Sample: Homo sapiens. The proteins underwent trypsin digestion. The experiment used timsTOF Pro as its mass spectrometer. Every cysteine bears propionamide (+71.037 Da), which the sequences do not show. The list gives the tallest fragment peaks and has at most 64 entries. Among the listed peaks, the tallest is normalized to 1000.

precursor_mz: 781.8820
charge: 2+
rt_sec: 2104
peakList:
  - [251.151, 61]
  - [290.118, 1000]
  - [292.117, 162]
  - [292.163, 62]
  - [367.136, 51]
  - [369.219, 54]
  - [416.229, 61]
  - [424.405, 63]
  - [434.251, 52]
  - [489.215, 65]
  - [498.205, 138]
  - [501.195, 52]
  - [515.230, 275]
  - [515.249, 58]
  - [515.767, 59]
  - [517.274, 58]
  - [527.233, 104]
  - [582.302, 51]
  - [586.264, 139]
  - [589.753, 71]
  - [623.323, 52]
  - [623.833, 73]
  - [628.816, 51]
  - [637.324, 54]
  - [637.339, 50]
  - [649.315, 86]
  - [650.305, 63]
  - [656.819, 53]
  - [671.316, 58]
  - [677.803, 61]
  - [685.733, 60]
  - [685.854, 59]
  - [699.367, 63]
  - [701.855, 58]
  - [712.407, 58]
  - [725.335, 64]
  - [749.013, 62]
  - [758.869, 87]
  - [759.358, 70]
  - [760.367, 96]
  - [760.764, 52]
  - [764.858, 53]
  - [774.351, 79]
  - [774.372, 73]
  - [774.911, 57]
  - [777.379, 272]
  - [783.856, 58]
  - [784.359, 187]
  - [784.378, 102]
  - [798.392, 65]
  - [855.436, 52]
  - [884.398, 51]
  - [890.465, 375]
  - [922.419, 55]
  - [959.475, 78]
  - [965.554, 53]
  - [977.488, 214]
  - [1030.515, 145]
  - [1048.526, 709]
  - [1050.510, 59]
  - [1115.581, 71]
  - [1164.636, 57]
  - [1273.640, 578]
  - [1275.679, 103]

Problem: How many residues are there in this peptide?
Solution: Number of residues: 13.

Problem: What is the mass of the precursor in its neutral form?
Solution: Multiplying (m/z − 1.00728) by 2 gives a neutral mass of 1561.749 Da.

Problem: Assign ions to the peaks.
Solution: y2+ at 290.12, y4+ at 515.23, y5+ at 586.26, y11++ at 656.82, y12++ at 725.34, b2+ at 251.15, b5+ at 649.32, b6+ at 777.38, b7+ at 890.47, b8+ at 977.49, b9+ at 1048.53, b11+ at 1273.64, b11++ at 637.32, b12++ at 685.85, y4-NH3+ at 498.21, b6-H2O+ at 759.36, b6-NH3+ at 760.37, b8-H2O+ at 959.48, b9-H2O+ at 1030.52, b9-H2O++ at 515.77, b11-NH3++ at 628.82, internal NFHQ at 527.23

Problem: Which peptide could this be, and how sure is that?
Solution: LHNFHQLSAPQPC (very high)

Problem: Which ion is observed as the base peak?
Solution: The peak at m/z 290.118 is y2+: the last 2 residues (PC), charge 1+.

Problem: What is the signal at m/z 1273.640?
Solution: The annotation at m/z 1273.640 is b11+, which stands for the first 11 residues (LHNFHQLSAPQ), charge 1+.